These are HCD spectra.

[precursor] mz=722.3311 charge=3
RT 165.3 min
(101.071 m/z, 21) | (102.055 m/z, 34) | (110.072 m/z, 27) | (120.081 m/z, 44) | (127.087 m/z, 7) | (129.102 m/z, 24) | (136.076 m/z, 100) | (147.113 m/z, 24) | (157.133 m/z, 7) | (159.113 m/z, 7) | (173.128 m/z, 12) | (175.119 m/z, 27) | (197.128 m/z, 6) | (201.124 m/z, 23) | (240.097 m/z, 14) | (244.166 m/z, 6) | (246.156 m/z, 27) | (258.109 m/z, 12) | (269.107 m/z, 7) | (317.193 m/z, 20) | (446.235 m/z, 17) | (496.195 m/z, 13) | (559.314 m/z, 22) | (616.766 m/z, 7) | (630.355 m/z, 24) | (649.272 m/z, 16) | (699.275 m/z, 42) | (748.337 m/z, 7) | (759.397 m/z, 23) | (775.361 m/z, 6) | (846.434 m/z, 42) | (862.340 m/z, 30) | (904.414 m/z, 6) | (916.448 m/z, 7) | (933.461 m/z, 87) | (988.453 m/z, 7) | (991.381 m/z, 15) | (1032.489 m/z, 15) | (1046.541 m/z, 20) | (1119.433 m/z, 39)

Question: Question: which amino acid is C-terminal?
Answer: Arginine, symbol R.

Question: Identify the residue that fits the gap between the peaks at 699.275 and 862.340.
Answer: The spacing comes out at 163.065. That corresponds to tyrosine (Y), residue mass 163.063.

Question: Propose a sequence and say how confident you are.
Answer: HMVSDEYEQLSSEALEAAR (99%)

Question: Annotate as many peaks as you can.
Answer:
| m/z | ion |
|---|---|
| 101.071 | imm Q |
| 102.055 | imm E |
| 110.072 | imm H |
| 136.076 | imm Y |
| 173.128 | internal LS-CO |
| 175.119 | y1 |
| 201.124 | internal LS |
| 240.097 | internal EQ-H2O |
| 246.156 | y2 |
| 258.109 | internal EQ |
| 269.107 | b2 |
| 317.193 | y3 |
| 446.235 | y4 |
| 496.195 | b8++ |
| 559.314 | y5 |
| 616.766 | b10++ |
| 630.355 | y6 |
| 699.275 | b6 |
| 759.397 | y7 |
| 846.434 | y8 |
| 862.340 | b7 |
| 933.461 | y9 |
| 991.381 | b8 |
| 1046.541 | y10 |
| 1119.433 | b9 |

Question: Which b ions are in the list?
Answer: b2, b6, b7, b8, b9 and b10.

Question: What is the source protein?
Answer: Ribosomal protein uL16-like (RPL10L, Q96L21), residues 51 to 69 (shared; other genes: 1).

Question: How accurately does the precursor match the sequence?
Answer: By calculation the m/z is 722.3320, which means an error of -1.3 ppm.